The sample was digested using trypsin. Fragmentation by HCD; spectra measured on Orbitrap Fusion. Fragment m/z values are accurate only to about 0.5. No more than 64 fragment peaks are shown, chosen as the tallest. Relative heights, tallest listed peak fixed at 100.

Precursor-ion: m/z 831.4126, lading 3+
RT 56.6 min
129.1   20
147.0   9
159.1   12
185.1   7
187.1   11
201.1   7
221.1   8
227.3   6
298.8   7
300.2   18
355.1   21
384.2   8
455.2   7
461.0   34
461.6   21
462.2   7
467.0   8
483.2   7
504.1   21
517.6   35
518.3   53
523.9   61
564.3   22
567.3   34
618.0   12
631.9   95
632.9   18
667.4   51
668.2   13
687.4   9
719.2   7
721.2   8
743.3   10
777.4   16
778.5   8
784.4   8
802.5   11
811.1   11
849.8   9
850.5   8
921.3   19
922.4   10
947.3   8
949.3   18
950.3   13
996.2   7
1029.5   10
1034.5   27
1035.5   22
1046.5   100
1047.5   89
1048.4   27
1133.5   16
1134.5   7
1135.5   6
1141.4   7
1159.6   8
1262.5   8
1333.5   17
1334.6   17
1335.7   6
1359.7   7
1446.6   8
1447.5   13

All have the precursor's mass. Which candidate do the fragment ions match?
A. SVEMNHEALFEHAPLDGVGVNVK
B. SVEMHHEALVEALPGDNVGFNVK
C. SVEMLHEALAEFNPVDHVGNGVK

Candidate B.

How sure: 0.99
Identified fragments: 147.0 y1+ | 564.3 y5+ | 777.4 y7+ | 949.3 y9+ | 1046.5 y10+ | 523.9 y10++ | 1159.6 y11+ | 1359.7 y13+ | 802.5 y22+++ | 187.1 b2+ | 721.2 b6+ | 921.3 b8+ | 461.0 b8++ | 1034.5 b9+ | 517.6 b9++ | 1133.5 b10+ | 567.3 b10++ | 1262.5 b11+ | 631.9 b11++ | 1333.5 b12+ | 667.4 b12++ | 1446.6 b13+ | 483.2 b13+++ | 129.1 y1-H2O+ | 1029.5 y10-NH3+ | 159.1 a2+ | 778.5 y7+ M+1 | 922.4 b8+ M+1 | 950.3 y9+ M+1 | 1035.5 b9+ M+1 | 1134.5 b10+ M+1 | 1334.6 b12+ M+1